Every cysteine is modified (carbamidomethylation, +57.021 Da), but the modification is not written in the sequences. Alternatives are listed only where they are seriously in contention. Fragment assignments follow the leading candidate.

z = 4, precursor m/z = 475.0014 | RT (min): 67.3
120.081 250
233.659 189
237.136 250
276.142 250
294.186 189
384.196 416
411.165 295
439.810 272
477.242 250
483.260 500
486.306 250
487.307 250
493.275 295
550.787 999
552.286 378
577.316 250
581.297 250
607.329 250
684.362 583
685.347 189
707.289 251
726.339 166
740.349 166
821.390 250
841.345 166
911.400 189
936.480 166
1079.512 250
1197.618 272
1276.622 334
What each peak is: 577.316 [y_5], 493.275 [y_9^2], 550.787 [y_10^2], 607.329 [y_11^2], 237.136 [b_2], 411.165 [int DGTH], 120.081 [Imm-F]
Proposed sequence: VHFVSNIDGTHISETLK
ID confidence: high, 90%
Alternative assignments: -
Modified residues: none | Monoisotopic mass: 1895.9741 Da | Precursor mass error: +1.2 ppm | Share of listed intensity explained: 30% | Bond coverage: 5 of 16 | Taxon: Fasciola hepatica | Residues whose order the peaks leave open: V1-H2, F3-N6, G9-I12, S13-K17

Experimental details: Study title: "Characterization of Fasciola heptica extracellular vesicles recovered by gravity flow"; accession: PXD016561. The sample was prepared from Fasciola hepatica. Recorded for this sample: material: extracellular vesicles from excretory-secretory products; time: adult stage, 5 h culture; extract: gravity flow dialysis isolation. Digestion protease: trypsin.